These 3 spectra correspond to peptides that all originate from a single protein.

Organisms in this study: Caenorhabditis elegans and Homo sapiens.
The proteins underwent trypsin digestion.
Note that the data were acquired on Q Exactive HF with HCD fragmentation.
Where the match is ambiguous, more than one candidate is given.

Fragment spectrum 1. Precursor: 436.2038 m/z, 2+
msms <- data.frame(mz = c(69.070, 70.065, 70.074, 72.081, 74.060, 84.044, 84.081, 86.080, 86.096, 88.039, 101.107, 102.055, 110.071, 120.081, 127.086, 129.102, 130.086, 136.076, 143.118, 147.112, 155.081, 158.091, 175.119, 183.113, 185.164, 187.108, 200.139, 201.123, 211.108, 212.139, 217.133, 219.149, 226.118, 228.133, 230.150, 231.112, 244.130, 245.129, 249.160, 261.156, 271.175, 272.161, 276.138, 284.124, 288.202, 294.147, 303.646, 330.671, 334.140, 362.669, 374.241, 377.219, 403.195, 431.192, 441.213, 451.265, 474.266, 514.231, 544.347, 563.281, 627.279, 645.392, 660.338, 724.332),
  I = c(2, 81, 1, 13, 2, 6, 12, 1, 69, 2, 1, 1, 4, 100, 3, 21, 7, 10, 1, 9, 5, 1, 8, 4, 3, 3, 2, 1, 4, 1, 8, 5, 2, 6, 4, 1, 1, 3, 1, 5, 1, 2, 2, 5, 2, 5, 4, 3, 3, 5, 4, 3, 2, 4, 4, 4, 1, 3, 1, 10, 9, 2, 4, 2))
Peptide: FPGEFM[+15.9949]K, 99%
Peaks accounted for:
- 147.112: y1
- 294.147: y2
- 441.213: y3
- 627.279: y5
- 724.332: y6
- 362.669: y6 2+
- 245.129: b2
- 431.192: b4
- 129.102: y1-H2O
- 130.086: y1-NH3
- 230.150: y2-CH4SO
- 276.138: y2-H2O
- 377.219: y3-CH4SO
- 563.281: y5-CH4SO
- 660.338: y6-CH4SO
- 330.671: y6-CH4SO 2+
- 217.133: a2
- 403.195: a4
- 127.086: internal-PG-CO
- 155.081: internal-PG
- 284.124: internal-PGE
- 334.140: internal-GEF
- 70.065: imm P
- 84.044: imm E-H2O
- 84.081: imm K-NH3
- 101.107: imm K
- 102.055: imm E
- 120.081: imm F

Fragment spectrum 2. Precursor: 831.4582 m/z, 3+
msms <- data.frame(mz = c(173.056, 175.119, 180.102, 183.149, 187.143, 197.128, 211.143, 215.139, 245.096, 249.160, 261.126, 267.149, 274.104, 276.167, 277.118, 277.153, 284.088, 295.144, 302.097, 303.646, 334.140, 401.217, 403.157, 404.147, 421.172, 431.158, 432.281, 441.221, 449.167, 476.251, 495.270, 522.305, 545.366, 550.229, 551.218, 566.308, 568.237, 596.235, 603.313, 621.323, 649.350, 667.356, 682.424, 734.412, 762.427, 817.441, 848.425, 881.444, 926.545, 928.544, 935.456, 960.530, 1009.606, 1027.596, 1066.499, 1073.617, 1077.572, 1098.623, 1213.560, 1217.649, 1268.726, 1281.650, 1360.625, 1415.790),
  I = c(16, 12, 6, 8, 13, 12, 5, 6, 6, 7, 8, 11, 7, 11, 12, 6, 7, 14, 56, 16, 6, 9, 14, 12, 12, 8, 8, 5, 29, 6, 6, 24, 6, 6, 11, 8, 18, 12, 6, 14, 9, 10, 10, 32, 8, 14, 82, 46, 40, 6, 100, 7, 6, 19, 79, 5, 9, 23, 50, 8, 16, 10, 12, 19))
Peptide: KYETVIM[+15.9949]PVFGIATPFHIATIK, 99%
Peaks accounted for:
- 432.281: y4
- 545.366: y5
- 682.424: y6
- 926.545: y8
- 1027.596: y9
- 1098.623: y10
- 1268.726: y12
- 1415.790: y13
- 621.323: b5
- 734.412: b6
- 881.444: b7
- 441.221: b7 2+
- 1077.572: b9
- 1281.650: b11
- 603.313: b5-H2O
- 817.441: b7-CH4SO
- 1217.649: b11-CH4SO
- 401.217: internal-PVFG
- 495.270: internal-PFHI
- 566.308: internal-PFHIA
- 667.356: internal-PFHIAT

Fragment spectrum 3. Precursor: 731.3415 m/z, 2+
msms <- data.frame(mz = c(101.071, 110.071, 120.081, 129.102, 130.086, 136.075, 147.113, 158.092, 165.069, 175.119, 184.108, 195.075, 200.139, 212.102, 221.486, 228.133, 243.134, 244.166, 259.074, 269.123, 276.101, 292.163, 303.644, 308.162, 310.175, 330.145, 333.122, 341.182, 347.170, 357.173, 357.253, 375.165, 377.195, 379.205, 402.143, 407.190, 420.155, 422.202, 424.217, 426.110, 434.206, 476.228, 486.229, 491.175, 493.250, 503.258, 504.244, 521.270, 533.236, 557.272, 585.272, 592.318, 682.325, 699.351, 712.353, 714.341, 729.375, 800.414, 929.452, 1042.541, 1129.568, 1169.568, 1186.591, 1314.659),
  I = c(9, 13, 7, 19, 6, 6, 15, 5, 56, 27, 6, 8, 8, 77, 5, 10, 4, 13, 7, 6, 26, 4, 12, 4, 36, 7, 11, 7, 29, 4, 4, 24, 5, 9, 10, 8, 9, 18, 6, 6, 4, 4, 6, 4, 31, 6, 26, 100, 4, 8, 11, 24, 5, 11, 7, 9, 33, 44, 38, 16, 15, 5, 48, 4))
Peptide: M[+15.9949]QGSLEAHVNGFR, 90%
Peaks accounted for:
- 175.119: y1
- 379.205: y3
- 493.250: y4
- 592.318: y5
- 729.375: y6
- 800.414: y7
- 929.452: y8
- 1042.541: y9
- 1129.568: y10
- 1186.591: y11
- 1314.659: y12
- 276.101: b2
- 333.122: b3
- 420.155: b4
- 533.236: b5
- 158.092: y1-NH3
- 476.228: y4-NH3
- 712.353: y6-NH3
- 1169.568: y11-NH3
- 212.102: b2-CH4SO
- 259.074: b2-NH3
- 269.123: b3-CH4SO
- 402.143: b4-H2O
- 699.351: precursor-CH4SO 2+
- 101.071: imm Q
- 110.071: imm H
- 120.081: imm F

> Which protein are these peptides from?
FACT complex subunit SPT16 (SUPT16H, Q9Y5B9, Homo sapiens).

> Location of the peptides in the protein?
FPGEFMK (142-148), KYETVIMPVFGIATPFHIATIK (534-555), MQGSLEAHVNGFR (676-688).

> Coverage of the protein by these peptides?
42 of the 1047 residues, or 4%.